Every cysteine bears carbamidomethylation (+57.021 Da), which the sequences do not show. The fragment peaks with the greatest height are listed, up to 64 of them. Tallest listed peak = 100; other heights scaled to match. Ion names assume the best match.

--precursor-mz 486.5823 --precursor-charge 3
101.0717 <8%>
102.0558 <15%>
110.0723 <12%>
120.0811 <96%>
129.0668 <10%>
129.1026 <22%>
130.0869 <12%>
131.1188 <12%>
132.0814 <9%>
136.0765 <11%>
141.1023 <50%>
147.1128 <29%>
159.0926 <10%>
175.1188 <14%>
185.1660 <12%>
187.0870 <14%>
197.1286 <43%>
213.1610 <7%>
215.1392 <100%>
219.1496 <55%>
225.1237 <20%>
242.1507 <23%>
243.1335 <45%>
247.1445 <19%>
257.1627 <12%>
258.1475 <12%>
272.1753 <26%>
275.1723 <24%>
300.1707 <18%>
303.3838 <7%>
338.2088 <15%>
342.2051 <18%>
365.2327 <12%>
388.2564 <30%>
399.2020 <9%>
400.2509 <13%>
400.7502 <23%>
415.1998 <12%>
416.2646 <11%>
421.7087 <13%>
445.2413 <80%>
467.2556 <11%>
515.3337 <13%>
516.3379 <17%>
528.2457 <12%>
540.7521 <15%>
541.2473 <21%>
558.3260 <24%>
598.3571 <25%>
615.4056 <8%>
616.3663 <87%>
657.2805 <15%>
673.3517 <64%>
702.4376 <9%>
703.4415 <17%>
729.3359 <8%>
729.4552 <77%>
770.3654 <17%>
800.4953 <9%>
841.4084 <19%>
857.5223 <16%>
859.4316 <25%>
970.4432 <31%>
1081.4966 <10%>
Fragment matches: 101.07 -> immonium Q, 102.06 -> immonium E, 110.07 -> immonium H, 120.08 -> immonium F, 129.10 -> y1-H2O, 130.09 -> y1-NH3, 147.11 -> y1, 219.15 -> a2, 247.14 -> b2, 399.20 -> y3, 528.25 -> y4, 540.75 -> y9-H2O++, 541.25 -> y9-NH3++, 657.28 -> y5, 770.37 -> y6, 841.41 -> y7, 970.44 -> y8, 1081.50 -> y9-NH3
Sequence: FVIQEALEEHDK
Conf.: 99%
Also possible: none in contention
Modified residues: none; Formula: C65H100N16O22; Theoretical neutral mass: 1456.7198 Da; Mass error: +3.6 ppm; Bond coverage: 8 of 11; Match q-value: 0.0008; From protein: Reticulocalbin-2 (RCN2, Q14257); Peptide ends: one end was not made by the enzyme; Order not shown by the fragments: F1-V2, I3-Q4, H10-D11

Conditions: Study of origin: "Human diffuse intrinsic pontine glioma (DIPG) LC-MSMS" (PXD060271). The specimen is from Homo sapiens. Sample details: material: cells; extract: anti-Flag immunoprecipitation. Digestion enzyme: trypsin. MS instrument: Q Exactive HF | fragmentation: HCD.